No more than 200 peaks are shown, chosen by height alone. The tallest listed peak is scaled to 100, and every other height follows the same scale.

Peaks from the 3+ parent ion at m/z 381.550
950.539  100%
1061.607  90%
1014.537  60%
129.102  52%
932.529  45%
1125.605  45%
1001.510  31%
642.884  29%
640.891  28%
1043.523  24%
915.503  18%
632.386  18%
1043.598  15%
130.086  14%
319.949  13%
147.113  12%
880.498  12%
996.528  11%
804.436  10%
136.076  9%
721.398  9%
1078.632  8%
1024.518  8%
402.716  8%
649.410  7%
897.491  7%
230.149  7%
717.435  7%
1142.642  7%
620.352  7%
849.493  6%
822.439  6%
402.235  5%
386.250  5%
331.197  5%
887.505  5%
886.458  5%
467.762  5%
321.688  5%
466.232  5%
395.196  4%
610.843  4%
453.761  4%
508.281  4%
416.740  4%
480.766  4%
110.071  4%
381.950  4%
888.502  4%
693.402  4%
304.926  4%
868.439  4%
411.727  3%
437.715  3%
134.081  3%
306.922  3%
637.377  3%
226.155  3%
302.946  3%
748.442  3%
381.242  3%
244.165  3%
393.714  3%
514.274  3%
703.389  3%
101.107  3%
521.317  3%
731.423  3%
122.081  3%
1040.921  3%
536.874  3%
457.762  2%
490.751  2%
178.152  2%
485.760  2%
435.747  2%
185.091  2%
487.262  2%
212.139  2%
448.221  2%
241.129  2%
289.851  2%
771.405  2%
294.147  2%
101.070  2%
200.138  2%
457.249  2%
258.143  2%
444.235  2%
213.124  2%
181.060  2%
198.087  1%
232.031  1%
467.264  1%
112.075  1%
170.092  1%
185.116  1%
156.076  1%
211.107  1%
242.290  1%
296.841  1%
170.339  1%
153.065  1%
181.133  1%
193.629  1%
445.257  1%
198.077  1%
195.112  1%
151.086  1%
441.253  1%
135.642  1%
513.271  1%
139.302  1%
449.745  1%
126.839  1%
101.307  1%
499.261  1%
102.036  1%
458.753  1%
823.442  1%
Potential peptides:
1) KTRKYATM(ox)K (confidence 99%)
Mods: oxidation on M8
Formula: C49H87N15O14S
Theoretical neutral mass: 1141.6278 Da
Matched intensity: 39%
Bond coverage: 7 of 8
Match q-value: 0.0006
Taxon: Homo sapiens
Stretches of unproven order: K4-Y5
Interpreted peaks:
mz,ion
950.539,y8-CH4SO
1014.537,y8
129.102,y1-H2O
932.529,b8-CH4SO
130.086,y1-NH3
147.113,y1
996.528,b8
136.076,imm(Y)
230.149,b2
849.493,b7
402.235,y4-CH4SO
386.250,b3
331.197,y3-CH4SO
466.232,y4
395.196,y3
416.740,b7-NH3++
748.442,b6
101.107,a1
731.423,b6-NH3
212.139,b2-H2O
448.221,y4-H2O
294.147,y2
457.249,y7++
213.124,b2-NH3
185.116,b3-NH3++
193.629,b3++
499.261,y8-NH3++

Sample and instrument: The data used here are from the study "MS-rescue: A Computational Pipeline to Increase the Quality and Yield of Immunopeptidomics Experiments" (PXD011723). Source organism: Homo sapiens. Detergent lysis, W6/32 anti-HLA class I immunoprecipitation, acid elution, reversed-phase prefractionation pooled into two fractions (odd/even), nano-UPLC-MS/MS on Orbitrap Fusion Lumos, unspecific cleavage, label-free. Peptides analyzed as is, no protease digest. Source instrument: Orbitrap Fusion Lumos.